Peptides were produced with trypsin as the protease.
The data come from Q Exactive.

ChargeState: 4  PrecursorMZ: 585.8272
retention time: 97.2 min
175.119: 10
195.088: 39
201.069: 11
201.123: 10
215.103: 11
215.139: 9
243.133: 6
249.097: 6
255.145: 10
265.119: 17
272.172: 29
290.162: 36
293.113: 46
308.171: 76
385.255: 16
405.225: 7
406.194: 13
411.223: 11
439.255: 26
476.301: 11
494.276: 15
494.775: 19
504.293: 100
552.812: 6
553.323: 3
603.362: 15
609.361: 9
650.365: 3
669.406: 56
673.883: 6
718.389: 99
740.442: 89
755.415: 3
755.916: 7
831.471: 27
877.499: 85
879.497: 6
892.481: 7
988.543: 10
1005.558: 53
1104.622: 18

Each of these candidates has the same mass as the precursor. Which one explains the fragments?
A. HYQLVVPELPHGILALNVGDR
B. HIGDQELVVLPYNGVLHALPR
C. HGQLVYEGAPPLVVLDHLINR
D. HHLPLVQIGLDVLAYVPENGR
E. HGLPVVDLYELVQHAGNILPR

Answer: E (HGLPVVDLYELVQHAGNILPR).

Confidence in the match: firm
Annotation: 175.12 y(1), 195.09 b(2), 215.10 int(VD), 215.14 int(EL-CO), 243.13 int(EL), 255.15 y(2)-NH3, 265.12 int(YE-CO), 272.17 y(2), 290.16 b(3)-H2O, 293.11 int(YE), 308.17 b(3), 385.26 y(3), 405.23 b(4), 406.19 int(LYE), 411.22 int(PVVD), 439.26 y(8)++, 476.30 a(5), 494.78 y(9)-NH3++, 504.29 b(5), 552.81 y(10)++, 603.36 b(6), 609.36 y(11)++, 669.41 y(6), 673.88 y(12)++, 718.39 b(7), 740.44 y(7), 755.42 y(13)++, 831.47 b(8), 877.50 y(8), 988.54 y(9)-NH3, 1005.56 y(9), 1104.62 y(10)